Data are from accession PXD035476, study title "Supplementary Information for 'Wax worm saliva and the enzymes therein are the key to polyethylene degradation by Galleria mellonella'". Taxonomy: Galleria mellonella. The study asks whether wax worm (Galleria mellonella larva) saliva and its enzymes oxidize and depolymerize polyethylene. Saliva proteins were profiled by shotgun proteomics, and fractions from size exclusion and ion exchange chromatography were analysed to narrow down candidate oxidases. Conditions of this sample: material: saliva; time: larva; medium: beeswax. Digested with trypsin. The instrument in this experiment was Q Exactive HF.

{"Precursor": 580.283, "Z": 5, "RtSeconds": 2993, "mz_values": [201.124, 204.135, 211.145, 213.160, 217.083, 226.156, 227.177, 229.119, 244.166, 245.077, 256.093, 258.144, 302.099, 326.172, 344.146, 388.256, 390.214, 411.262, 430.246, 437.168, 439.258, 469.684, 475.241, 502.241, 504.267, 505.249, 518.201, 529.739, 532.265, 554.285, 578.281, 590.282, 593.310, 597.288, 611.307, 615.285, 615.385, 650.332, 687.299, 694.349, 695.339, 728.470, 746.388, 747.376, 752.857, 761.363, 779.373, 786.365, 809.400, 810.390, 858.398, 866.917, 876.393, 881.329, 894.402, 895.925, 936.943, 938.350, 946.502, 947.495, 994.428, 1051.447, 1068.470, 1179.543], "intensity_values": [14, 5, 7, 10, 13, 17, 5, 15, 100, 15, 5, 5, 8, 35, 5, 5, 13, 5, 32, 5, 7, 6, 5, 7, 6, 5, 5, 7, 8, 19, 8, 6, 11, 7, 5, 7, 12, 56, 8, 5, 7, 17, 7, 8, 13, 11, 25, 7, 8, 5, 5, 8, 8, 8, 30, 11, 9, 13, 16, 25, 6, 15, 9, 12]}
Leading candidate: [Carbamidomethyl]-LSHHMC[Carbamidomethyl]DLKPLDLDGTLDEGYWPK
Assignment confidence: outside chance
Alternative assignments: LSHH[Carbamidomethyl]MC[Carbamidomethyl]DLKPLDLDGTLDEGYWPK, outside chance; LSH[Carbamidomethyl]HMC[Carbamidomethyl]DLKPLDLDGTLDEGYWPK, outside chance; LSHHMC[Carbamidomethyl]D[Carbamidomethyl]LKPLDLDGTLDEGYWPK, outside chance
These differ only in where the modification sits.
Peak assignments, taking the likeliest candidate:
mz,ion
244.166,y(2)
650.332,y(5)
326.172,PLD internal
430.246,y(3)
894.402,y(7)
779.373,y(6)
554.285,PLDLD internal
226.156,y(2)-H2O
229.119,DL internal
245.077,DE internal
1051.447,b(8)
201.124,DL-CO internal
752.857,b(12)++
217.083,DE-CO internal
1179.543,b(9)
593.310,y(4)
761.363,y(6)-H2O
936.943,b(16)-H2O++
578.281,b(14)+++
809.400,b(13)++
302.099,DEG internal
866.917,b(14)++
876.393,y(7)-H2O
532.265,b(4)
597.288,b(15)+++
439.258,PLDL internal
502.241,b(12)+++
695.339,b(11)++
211.145,PL internal
469.684,b(7)++
504.267,a(4)
611.307,PLDLDG internal
258.144,b(2)
344.146,DLD internal
858.398,b(14)-NH3++